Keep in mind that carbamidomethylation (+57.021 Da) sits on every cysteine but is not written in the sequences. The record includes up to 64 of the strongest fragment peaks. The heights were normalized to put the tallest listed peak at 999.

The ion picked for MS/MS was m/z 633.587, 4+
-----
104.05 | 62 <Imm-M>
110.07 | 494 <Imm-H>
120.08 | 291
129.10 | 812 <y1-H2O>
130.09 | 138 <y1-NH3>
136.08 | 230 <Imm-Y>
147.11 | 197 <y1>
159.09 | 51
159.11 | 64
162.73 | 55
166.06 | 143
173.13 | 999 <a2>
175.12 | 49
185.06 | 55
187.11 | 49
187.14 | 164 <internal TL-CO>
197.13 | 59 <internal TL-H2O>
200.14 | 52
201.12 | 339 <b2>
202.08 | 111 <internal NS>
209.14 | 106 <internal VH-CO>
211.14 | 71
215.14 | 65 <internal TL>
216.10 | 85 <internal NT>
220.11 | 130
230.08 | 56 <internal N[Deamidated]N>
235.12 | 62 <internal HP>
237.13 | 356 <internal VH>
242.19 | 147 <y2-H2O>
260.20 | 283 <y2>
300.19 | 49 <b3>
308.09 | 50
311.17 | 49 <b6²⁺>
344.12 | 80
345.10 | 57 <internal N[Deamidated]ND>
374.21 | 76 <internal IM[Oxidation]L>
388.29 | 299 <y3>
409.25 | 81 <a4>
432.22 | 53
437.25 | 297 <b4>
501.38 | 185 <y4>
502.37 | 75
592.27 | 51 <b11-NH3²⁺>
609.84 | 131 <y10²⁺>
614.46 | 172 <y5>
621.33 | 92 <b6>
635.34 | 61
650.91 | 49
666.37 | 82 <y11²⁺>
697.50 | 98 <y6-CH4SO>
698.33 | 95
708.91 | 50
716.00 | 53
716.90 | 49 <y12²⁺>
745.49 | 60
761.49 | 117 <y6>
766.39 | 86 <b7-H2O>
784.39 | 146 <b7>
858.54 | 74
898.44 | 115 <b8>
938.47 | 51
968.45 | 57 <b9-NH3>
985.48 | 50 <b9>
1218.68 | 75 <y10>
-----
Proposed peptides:
#1 SIVHPSYNSNTLN[Deamidated]NDIM[Oxidation]LIKLK (tentative, 50%)
#2 SIVHPSYNSNTLNN[Deamidated]DIM[Oxidation]LIKLK (tentative, 45%)
Protein: Serine protease 1 (PRSS1, P00760)
Location: 93-114
Taxon: Bos taurus
Precursor neutral mass: 2530.319 Da

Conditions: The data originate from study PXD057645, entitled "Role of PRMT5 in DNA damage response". Taxonomy: Homo sapiens. Sample details: treatment: untreated. Proteolysis: trypsin. Fragmentation: HCD; instrument: Orbitrap Exploris 240.